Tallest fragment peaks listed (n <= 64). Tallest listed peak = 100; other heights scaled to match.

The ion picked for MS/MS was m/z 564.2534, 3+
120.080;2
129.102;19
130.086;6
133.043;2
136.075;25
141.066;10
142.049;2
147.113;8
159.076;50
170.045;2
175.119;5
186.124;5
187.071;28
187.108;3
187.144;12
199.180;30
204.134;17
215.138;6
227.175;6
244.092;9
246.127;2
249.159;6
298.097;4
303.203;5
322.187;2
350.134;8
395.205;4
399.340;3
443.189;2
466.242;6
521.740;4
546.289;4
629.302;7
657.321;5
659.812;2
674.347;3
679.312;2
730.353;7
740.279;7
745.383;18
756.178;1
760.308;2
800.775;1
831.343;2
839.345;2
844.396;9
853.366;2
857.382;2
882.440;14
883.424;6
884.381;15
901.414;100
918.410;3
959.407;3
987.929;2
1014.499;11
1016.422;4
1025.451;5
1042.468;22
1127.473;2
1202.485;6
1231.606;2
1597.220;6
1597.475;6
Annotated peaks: y1 = 147.113; y2 = 204.134; y3 = 303.203; y5 = 546.289; y6 = 674.347; y7 = 745.383; y8 = 882.440; y9 = 1042.468; y9²⁺ = 521.740; y11²⁺ = 659.812; b2 = 187.071; b3 = 244.092; y1-H2O = 129.102; y1-NH3 = 130.086; y2-H2O = 186.124; y2-NH3 = 187.108; y6-NH3 = 657.321; y9-NH3 = 1025.451; a2 = 159.076; int GEY = 350.134; int AQNE = 443.189; imm(C(cam)) = 133.043; imm(Y) = 136.075
Best hit: DAGEYIC(cam)HAQNEVGK (almost certain, 99%)
Modified residues: carbamidomethylation on C7; Formula: C70H107N21O26S; Error: -2.0 ppm; Bonds covered: 11 of 14; Protein's organism: Schistosoma mansoni; Neutral mass: 1689.738 Da
Probably co-isolated: LIGNTYAYGR/2 at m/z 564.29, with y1 = 175.119; b2 = 227.175; y3 = 395.205; y4 = 466.242; y5 = 629.302; y6 = 730.353; y7 = 844.396; y8 = 901.414; y9 = 1014.499

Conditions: Taxon: Schistosoma mansoni. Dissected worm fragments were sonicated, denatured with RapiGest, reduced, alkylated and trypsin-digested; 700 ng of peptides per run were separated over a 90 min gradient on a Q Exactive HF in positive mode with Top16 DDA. Recorded for this sample: material: esophageal fragment of adult worm; time: adult, 45 days after mouse infection. enzyme=trypsin. Instrument = Q Exactive HF.